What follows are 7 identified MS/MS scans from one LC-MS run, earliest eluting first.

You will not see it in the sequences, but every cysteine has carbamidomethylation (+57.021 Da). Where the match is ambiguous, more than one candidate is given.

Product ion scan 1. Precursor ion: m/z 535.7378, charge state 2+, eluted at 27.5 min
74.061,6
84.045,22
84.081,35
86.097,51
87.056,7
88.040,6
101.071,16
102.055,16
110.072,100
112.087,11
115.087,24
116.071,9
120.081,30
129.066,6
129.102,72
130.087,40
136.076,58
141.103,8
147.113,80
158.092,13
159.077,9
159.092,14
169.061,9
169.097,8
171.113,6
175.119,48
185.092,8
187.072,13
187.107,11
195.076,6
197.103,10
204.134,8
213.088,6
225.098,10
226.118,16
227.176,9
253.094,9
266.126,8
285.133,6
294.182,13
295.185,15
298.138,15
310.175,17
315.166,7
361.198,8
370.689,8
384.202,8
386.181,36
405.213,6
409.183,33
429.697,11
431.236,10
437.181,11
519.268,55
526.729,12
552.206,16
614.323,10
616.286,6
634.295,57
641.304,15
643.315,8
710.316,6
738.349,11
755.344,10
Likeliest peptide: [Gln->pyro-Glu]-QTSHDGTWR
Conf.: 99%
Mods: cyclisation to pyroglutamate on the N-terminus; Mass error: +3.1 ppm; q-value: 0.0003; From protein: Disks large homolog 1 (dlg-1, G5ECY0)
Peak identities:
- 74.061: immonium T
- 84.045: a1
- 88.040: immonium D
- 101.071: immonium Q
- 110.072: immonium H
- 112.087: immonium R-NH3
- 158.092: y1-NH3
- 159.092: immonium W
- 175.119: y1
- 185.092: a2
- 195.076: b2-H2O
- 213.088: b2
- 361.198: y2
- 386.181: y6++
- 409.183: a4
- 429.697: y7++
- 437.181: b4
- 519.268: y4
- 526.729: prec-H2O++
- 552.206: b5
- 616.286: y5-H2O
- 634.295: y5

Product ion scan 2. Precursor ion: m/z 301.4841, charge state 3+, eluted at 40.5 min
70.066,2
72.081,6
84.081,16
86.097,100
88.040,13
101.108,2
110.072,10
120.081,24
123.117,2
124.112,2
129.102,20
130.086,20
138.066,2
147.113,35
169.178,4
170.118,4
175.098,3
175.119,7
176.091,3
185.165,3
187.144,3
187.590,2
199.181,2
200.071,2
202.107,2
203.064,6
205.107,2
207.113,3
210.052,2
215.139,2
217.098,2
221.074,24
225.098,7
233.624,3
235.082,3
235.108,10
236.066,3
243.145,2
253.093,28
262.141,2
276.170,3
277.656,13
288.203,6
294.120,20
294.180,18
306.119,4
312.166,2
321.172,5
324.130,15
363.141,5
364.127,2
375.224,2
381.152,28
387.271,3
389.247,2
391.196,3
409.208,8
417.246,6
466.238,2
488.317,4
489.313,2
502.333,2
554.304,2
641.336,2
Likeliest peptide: DHAGLDFK
Conf.: 99%
Mods: none; Mass error: +1.2 ppm; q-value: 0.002; From protein: Putative phospholipase B-like 3 (Y54F10AM.8, Q9BL07)
Peak identities:
- 84.081: immonium K-NH3
- 86.097: immonium L/I
- 88.040: a1
- 101.108: immonium K
- 110.072: immonium H
- 120.081: immonium F
- 129.102: y1-H2O
- 130.086: y1-NH3
- 147.113: y1
- 205.107: y3++
- 225.098: a2
- 235.082: b2-H2O
- 253.093: b2
- 276.170: y2-H2O
- 294.180: y2
- 306.119: b3-H2O
- 324.130: b3
- 363.141: b4-H2O
- 381.152: b4
- 391.196: y3-H2O
- 409.208: y3

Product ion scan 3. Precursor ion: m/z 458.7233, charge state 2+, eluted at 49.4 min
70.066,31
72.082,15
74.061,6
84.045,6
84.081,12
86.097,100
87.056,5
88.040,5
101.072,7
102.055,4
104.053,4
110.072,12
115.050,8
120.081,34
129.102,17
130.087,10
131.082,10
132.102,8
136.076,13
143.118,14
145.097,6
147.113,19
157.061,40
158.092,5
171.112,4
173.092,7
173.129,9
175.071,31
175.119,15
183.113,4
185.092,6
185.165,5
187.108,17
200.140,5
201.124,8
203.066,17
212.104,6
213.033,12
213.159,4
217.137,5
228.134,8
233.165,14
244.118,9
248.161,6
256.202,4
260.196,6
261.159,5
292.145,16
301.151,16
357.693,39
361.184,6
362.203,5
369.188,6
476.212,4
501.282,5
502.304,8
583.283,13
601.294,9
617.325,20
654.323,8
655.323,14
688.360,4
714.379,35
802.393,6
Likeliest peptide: SDPDRVDL
Conf.: 90%
Mods: none; Mass error: +2.5 ppm; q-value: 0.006; From protein: TBC1 domain family member 15 (tbc-14, A0A164D380)
Peak identities:
- 70.066: immonium P
- 72.082: immonium V
- 86.097: immonium L/I
- 88.040: immonium D
- 132.102: y1
- 175.071: a2
- 203.066: b2
- 357.693: y6++
- 369.188: int. PDR
- 583.283: int. PDRVD
- 617.325: y5
- 714.379: y6

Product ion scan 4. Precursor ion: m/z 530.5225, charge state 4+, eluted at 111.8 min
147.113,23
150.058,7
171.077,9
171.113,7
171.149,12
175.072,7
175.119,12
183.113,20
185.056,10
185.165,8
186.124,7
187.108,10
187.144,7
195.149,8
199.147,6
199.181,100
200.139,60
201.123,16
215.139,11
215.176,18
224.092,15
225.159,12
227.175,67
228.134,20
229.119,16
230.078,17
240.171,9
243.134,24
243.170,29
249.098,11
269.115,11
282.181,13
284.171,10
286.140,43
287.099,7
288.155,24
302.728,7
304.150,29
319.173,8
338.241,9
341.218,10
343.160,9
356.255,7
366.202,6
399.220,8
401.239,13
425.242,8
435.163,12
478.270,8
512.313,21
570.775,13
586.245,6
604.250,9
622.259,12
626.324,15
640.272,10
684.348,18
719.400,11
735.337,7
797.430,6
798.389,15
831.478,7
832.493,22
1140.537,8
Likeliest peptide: QHADSTIIIDNLTEHFHK
Conf.: 90%
Mods: none; Mass error: +5.4 ppm; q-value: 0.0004; From protein: GST N-terminal domain-containing protein (faxc-1, Q9NA74)
Peak identities:
- 147.113: y1
- 249.098: b2-NH3
- 284.171: y2
- 435.163: b4-NH3
- 570.775: y9++
- 622.259: b6-H2O
- 640.272: b6
- 735.337: b7-H2O
- 798.389: y6
- 1140.537: y9

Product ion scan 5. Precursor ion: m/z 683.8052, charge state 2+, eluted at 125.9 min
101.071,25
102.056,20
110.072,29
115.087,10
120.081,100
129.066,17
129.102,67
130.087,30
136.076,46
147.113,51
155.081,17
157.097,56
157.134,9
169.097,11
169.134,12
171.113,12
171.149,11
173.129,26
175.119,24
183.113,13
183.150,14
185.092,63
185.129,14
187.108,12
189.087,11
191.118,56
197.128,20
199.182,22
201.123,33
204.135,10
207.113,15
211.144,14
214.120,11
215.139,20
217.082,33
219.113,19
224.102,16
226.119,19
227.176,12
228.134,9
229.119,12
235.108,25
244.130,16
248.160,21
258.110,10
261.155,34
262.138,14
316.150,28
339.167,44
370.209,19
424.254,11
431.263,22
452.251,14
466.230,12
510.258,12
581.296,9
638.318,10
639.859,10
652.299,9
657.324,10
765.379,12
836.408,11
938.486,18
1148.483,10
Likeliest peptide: AFDSSMAFFDTK
Conf.: 90%
Mods: none; Mass error: +3.5 ppm; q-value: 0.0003; From protein: Endonuclease/exonuclease/phosphatase family protein (C01B10.3, Q17543)
Peak identities:
- 120.081: immonium F
- 129.102: y1-H2O
- 130.087: y1-NH3
- 147.113: y1
- 191.118: a2
- 219.113: b2
- 248.160: y2
- 510.258: y4
- 657.324: y5
- 1148.483: y10

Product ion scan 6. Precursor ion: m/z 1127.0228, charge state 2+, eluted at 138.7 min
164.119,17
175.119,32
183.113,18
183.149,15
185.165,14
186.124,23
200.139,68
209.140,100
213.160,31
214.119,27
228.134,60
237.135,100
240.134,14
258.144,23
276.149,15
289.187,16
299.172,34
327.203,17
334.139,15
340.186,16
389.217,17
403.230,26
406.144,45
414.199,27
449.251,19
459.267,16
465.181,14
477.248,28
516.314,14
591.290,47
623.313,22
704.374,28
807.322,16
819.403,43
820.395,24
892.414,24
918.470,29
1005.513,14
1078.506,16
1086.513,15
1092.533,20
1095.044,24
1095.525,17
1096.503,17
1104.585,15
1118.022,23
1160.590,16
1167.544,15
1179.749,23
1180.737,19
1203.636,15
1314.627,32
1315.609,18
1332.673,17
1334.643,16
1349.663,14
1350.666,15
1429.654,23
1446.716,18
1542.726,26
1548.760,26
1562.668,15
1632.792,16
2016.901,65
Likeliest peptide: HVSANSDLDFATMEFEGLNR
Conf.: 90%
Mods: none; Mass error: +6.3 ppm; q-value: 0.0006; From protein: Calponin-homology (CH) domain-containing protein (cpt-2, G5ECS9)
Peak identities:
- 175.119: y1
- 209.140: a2
- 237.135: b2
- 240.134: int. VSA-H2O
- 258.144: int. VSA
- 334.139: int. DFA
- 414.199: int. EGLN
- 459.267: y4
- 1078.506: y9-H2O
- 1096.503: y9
- 1118.022: prec-H2O++
- 1167.544: y10
- 1314.627: y11
- 1429.654: y12
- 1542.726: y13
- 2016.901: y18

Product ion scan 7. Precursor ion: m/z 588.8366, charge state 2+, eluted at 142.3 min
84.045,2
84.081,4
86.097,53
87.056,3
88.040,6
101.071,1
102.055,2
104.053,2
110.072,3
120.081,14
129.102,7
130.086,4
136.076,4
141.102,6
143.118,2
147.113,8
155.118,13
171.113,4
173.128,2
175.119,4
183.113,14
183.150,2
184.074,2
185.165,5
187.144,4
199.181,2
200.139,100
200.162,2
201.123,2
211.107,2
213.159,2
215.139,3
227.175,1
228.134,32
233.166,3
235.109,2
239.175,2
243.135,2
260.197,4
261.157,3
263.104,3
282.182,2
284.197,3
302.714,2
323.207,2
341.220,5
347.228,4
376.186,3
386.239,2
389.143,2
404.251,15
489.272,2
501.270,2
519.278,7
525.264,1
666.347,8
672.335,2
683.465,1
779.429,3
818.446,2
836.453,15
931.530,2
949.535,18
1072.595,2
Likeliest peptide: NILGLFDGSLK
Conf.: 99%
Mods: none; Mass error: +3.1 ppm; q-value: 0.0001; From protein: MRH domain-containing protein (CELE_F48E8.4, Q09396)
Peak identities:
- 84.081: immonium K-NH3
- 86.097: immonium L/I
- 87.056: a1
- 88.040: immonium D
- 120.081: immonium F
- 129.102: y1-H2O
- 130.086: y1-NH3
- 143.118: int. LG-CO
- 147.113: y1
- 171.113: int. LG
- 173.128: int. SL-CO
- 183.113: int. SL-H2O
- 199.181: int. IL-CO
- 200.139: a2
- 201.123: int. SL
- 211.107: b2-NH3
- 227.175: int. IL
- 228.134: b2
- 235.109: int. FD-CO
- 260.197: y2
- 263.104: int. FD
- 284.197: int. ILG
- 323.207: b3-H2O
- 341.220: b3
- 347.228: y3
- 376.186: int. LFD
- 386.239: y4-H2O
- 404.251: y4
- 501.270: y5-H2O
- 519.278: y5
- 666.347: y6
- 779.429: y7
- 818.446: y8-H2O
- 836.453: y8
- 931.530: y9-H2O
- 949.535: y9

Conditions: The study covers Caenorhabditis elegans and Homo sapiens. The digesting enzyme was trypsin. Mass spectrometer: Q Exactive HF. Fragmentation method: HCD.